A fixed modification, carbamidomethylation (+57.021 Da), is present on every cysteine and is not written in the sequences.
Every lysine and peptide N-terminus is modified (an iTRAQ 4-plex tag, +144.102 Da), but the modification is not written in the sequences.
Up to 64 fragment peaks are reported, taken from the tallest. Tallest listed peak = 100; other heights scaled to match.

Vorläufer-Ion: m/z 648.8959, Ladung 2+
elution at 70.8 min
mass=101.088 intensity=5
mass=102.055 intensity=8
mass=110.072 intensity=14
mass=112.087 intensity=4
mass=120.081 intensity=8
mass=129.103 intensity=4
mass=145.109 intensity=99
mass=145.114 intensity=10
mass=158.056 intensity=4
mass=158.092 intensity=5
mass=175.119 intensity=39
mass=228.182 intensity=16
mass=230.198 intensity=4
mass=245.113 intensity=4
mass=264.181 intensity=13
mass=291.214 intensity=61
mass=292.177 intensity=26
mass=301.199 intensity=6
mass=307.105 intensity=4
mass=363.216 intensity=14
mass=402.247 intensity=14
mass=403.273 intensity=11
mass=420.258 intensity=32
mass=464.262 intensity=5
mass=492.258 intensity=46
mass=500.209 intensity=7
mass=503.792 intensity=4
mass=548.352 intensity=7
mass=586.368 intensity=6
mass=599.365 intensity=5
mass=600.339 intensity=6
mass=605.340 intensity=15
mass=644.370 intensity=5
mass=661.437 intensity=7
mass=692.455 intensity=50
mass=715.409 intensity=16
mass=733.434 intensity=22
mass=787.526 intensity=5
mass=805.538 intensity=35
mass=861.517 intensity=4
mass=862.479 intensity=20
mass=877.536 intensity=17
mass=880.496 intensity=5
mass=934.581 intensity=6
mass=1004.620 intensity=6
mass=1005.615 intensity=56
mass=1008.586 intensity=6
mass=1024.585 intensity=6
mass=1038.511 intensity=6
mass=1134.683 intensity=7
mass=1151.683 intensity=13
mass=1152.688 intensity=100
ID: FAELKEK
Estimated probability: 0.99
Elemental formula: C52[13C]9H101N12[15N]3O15
Calculated monoisotopic mass: 1295.7815 Da
Precursor mass error: -3.2 ppm
Backbone bonds with an ion: 6 of 6
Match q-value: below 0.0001
Residues whose order the peaks leave open: none
Peak annotations: y1 = 291.214, y2 = 420.258, y3 = 692.455, y4 = 805.538, y4^2 = 403.273, y5 = 934.581, y6 = 1005.615, b1 = 292.177, b2 = 363.216, b3 = 492.258, b4 = 605.340, b5 = 877.536, b6^2 = 503.792, y2-H2O = 402.247, y4-H2O = 787.526, a1 = 264.181, a3 = 464.262, int AELK = 586.368, int ELKE = 644.370, imm(E) = 102.055, imm(F) = 120.081, whole tag = 145.109

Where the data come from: Sampled organism(s): Mus musculus. Sample details: material: primary astrocytes; extract: singly phosphorylated peptides; fraction: 2. Digestion protease: trypsin. Spectra were acquired on Q Exactive.